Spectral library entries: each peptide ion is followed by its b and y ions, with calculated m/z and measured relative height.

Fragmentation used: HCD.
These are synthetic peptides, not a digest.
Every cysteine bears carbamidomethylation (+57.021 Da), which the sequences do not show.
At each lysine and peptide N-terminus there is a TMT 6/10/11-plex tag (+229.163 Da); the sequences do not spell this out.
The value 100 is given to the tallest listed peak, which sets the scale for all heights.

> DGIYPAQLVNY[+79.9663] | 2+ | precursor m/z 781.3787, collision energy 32
262.048:8 = y1+; 345.197:13 = b1+; 376.090:100 = y2+; 402.219:13 = b2+; 475.159:26 = y3+; 515.303:100 = b3+;
588.243:5 = y4+; 678.366:92 = b4+; 775.419:3 = b5+; 846.456:24 = b6+; 884.391:4 = y7+; 974.514:57 = b7+;
1087.599:40 = b8+; 1186.667:28 = b9+

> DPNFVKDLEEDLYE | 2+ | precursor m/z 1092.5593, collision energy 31
311.124:5 = y2+; 345.197:100 = b1+; 442.250:1 = b2+; 556.293:4 = b3+; 637.861:52 = b7++; 694.403:10 = b8++;
703.361:6 = b4+; 758.924:20 = b9++; 802.430:6 = b5+; 823.445:16 = b10++; 880.959:100 = b11++; 937.501:43 = b12++;
1019.033:21 = b13++; 1159.688:1 = b6+; 1274.714:2 = b7+; 1382.689:1 = y9+

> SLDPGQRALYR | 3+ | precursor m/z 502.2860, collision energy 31
175.119:3 = y1+; 317.202:1 = b1+; 430.286:1 = b2+; 480.772:100 = y8++; 545.313:41 = b3+

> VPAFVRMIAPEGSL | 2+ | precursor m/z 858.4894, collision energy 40
132.102:6 = y1+; 219.134:5 = y2+; 276.155:1 = y3+; 329.239:100 = b1+; 405.198:2 = y4+; 426.291:3 = b2+;
497.328:16 = b3+; 502.251:18 = y5+; 515.807:4 = b7++; 572.349:9 = b8++; 573.288:5 = y6+; 607.868:1 = b9++;
644.397:24 = b4+; 743.465:7 = b5+; 973.514:3 = y9+; 1030.607:2 = b7+; 1072.582:3 = y10+; 1143.691:1 = b8+;
1219.650:3 = y11+; 1290.688:2 = y12+; 1387.740:45 = y13+

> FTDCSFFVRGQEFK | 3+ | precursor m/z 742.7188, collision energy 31
376.276:20 = y1+; 523.344:40 = y2+; 593.313:80 = b3+; 695.345:20 = b9++; 737.406:40 = y10++; 817.422:100 = y11++;
837.467:40 = y5+; 852.406:20 = b12++; 925.459:40 = y13++; 987.444:20 = b6+; 1134.513:20 = b7+

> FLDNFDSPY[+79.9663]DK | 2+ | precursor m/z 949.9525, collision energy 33
376.276:100 = y1+; 377.239:32 = b1+; 490.323:25 = b2+; 491.303:10 = y2+; 605.350:84 = b3+; 719.393:16 = b4+;
734.332:2 = y3+; 831.385:33 = y4+; 866.461:14 = b5+; 918.417:100 = y5+; 981.488:97 = b6+; 1033.444:13 = y6+;
1068.520:22 = b7+; 1180.512:6 = y7+; 1294.555:26 = y8+; 1409.582:8 = y9+; 1522.666:5 = y10+; 1523.629:19 = b10+